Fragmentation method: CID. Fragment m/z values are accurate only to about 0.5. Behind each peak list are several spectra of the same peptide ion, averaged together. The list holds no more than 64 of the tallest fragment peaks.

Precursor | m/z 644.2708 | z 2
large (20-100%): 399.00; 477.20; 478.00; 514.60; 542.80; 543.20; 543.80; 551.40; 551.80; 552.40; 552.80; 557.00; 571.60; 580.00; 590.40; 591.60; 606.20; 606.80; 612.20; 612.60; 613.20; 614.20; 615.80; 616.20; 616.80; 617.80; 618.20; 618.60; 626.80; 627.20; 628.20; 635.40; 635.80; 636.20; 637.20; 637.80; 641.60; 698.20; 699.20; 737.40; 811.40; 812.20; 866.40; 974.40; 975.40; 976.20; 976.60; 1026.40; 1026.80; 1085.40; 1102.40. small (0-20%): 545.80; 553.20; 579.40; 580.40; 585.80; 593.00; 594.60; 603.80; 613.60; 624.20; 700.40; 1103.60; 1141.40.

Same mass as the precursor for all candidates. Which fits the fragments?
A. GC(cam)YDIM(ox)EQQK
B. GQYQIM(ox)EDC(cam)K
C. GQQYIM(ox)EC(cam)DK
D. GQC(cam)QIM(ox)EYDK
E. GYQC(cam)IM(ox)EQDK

GQQYIM(ox)EC(cam)DK (C).

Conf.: 99%
Interpreted peaks: 974.40 y7, 698.20 y5, 615.80 y9²⁺, 975.40 y7 iso1, 635.40 precursor-H2O²⁺, 551.80 y8²⁺, 1102.40 y8, 811.40 y6, 477.20 b4, 1026.40 b8, 590.40 b5, 699.20 y5 iso1, 737.40 b6, 866.40 b7, 1085.40 y8-NH3, 1103.60 y8 iso1, 1141.40 b9